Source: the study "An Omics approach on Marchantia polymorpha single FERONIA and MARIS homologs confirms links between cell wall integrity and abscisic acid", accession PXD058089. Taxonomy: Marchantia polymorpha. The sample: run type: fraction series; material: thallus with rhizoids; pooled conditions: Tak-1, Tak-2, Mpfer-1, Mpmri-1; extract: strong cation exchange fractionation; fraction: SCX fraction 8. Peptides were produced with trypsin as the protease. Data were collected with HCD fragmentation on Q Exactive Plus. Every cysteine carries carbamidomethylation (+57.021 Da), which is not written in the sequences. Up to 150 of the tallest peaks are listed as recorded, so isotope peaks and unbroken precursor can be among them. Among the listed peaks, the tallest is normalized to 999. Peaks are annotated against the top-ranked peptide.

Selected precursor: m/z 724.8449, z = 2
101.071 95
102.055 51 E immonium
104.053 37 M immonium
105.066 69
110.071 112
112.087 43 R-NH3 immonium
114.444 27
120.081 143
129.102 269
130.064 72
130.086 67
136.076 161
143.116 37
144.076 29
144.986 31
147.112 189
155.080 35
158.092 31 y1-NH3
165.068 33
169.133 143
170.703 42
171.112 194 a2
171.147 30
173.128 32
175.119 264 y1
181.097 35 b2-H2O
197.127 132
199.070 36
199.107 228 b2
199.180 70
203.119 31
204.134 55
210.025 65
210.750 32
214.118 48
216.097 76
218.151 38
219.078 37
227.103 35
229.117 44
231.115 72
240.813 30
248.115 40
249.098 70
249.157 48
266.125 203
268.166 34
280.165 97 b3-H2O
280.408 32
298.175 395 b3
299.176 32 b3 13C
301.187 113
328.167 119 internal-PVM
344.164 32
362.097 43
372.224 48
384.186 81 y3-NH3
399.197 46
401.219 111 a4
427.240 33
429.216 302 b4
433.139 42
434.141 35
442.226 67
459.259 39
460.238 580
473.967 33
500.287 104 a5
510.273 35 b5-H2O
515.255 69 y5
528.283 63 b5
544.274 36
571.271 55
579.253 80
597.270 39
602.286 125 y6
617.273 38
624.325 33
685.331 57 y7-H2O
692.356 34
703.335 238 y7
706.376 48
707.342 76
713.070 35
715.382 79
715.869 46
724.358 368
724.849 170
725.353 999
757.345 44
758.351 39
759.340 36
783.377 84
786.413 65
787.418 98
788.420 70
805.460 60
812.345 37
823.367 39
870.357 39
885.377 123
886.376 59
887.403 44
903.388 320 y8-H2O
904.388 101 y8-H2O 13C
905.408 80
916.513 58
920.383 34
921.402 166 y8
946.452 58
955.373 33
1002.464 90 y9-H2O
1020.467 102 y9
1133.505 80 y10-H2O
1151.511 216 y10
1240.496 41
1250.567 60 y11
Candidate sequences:
* TPVMVW(+31.99)TSGGPER	0.90
Modified residues: dioxidation on W6
Formula: C62H97N17O21S
Error: -0.9 ppm
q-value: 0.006